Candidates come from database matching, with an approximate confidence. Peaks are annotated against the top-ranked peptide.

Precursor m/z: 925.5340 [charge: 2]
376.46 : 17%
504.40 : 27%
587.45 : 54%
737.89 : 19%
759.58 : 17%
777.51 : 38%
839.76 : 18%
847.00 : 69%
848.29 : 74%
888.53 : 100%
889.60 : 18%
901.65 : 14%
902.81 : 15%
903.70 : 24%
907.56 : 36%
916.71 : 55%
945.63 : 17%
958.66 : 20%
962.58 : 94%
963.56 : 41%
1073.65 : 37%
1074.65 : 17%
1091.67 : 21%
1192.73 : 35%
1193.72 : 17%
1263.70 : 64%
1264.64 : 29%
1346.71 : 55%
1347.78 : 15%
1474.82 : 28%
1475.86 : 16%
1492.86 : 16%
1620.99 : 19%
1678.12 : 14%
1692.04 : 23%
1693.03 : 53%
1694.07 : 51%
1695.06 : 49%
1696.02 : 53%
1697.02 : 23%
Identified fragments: 376.46 -> y(1) | 504.40 -> y(2) | 777.51 -> y(5) | 962.58 -> y(7) | 1091.67 -> y(8) | 1192.73 -> y(9) | 1263.70 -> y(10) | 587.45 -> b(1) | 759.58 -> b(3) | 888.53 -> b(4) | 945.63 -> b(5) | 1073.65 -> b(6) | 1346.71 -> b(9) | 1474.82 -> b(10) | 737.89 -> b(10)(2+) | 916.71 -> prec-18(2+) | 889.60 -> b(4)+i | 963.56 -> y(7)+i | 1074.65 -> b(6)+i | 1193.72 -> y(9)+i | 1264.64 -> y(10)+i | 1347.78 -> b(9)+i | 1475.86 -> b(10)+i
Candidate sequences: {"[+229.1629]-K[+229.1629]ATEGQGSEQK[+229.1629]": "secure, 99%"}
Modifications: a TMT 6/10/11-plex tag on the N-terminus, a TMT 6/10/11-plex tag on K1 and a TMT 6/10/11-plex tag on K11; Elemental formula: C70[13C]12H139N18[15N]3O26; Intensity explained: 59%; Backbone bonds with an ion: 8 of 10; Measured neutral mass: 1849.053 Da

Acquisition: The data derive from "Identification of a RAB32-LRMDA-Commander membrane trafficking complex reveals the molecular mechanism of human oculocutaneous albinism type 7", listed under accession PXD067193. Sample organism: Homo sapiens. Conditions of this sample: material: GFP-trap pulldown from cultured cells; treatment: GFP-trap pull-down; method: TMT 10plex, high-pH fractionated, SPS-MS3, Proteome Discoverer result file. Protein cleavage by trypsin. The fragmentation method was CID. Low-resolution MS/MS; allow 0.5 m/z on fragment masses.